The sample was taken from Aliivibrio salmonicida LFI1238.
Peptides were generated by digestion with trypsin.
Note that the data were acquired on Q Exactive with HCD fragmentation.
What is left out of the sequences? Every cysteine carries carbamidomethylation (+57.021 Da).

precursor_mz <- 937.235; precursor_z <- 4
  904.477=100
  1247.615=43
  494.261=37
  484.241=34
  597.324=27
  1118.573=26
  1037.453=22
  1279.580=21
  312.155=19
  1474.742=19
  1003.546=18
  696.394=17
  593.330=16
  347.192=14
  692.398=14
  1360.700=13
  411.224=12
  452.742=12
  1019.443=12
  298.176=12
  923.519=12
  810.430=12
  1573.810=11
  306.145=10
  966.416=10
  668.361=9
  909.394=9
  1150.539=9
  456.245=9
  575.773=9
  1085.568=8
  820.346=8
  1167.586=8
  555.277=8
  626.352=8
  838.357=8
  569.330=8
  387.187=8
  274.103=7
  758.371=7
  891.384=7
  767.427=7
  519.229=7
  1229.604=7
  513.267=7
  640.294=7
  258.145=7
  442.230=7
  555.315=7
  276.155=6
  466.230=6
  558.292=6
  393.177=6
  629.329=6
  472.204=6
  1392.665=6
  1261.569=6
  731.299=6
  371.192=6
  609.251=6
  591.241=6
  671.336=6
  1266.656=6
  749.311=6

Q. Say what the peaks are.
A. y2 at 276.155, y3 at 347.192, y4 at 494.261, y5 at 593.330, y6 at 692.398, y8 at 904.477, y8++ at 452.742, y9 at 1003.546, y10 at 1118.573, y11 at 1247.615, y12 at 1360.700, y13 at 1474.742, y14 at 1573.810, y20++ at 1085.568, b3 at 306.145, b4 at 393.177, b6 at 609.251, b9 at 838.357, b10 at 909.394, b11 at 966.416, b12 at 1037.453, b13 at 1150.539, b14 at 1279.580, b15 at 1392.665, y2-H2O at 258.145, y11-H2O at 1229.604, b6-H2O at 591.241, b8-H2O at 749.311, b9-H2O at 820.346, b10-H2O at 891.384, b12-H2O at 1019.443, b14-H2O at 1261.569, SGE internal at 274.103, PLS internal at 298.176, DVP internal at 312.155, GAIE internal at 371.192, LSGE internal at 387.187, VPDV internal at 411.224, EIVN internal at 456.245, NIED internal at 472.204, PLSGE internal at 484.241, PDVVF internal at 558.292, PLSGEI internal at 597.324, PDVVFA internal at 629.329

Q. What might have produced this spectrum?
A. SAFSSESAAAGAIEIIAPLSGEIVNIEDVPDVVFAEK, almost certain, 99%

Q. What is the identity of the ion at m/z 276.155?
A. The peak at m/z 276.155 belongs to y2, i.e. the last 2 residues (EK), charge 1+.

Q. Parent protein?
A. PTS system glucose-specific EIIA component (crr, B6EJR2), residues 9 to 45.

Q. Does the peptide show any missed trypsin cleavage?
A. Zero.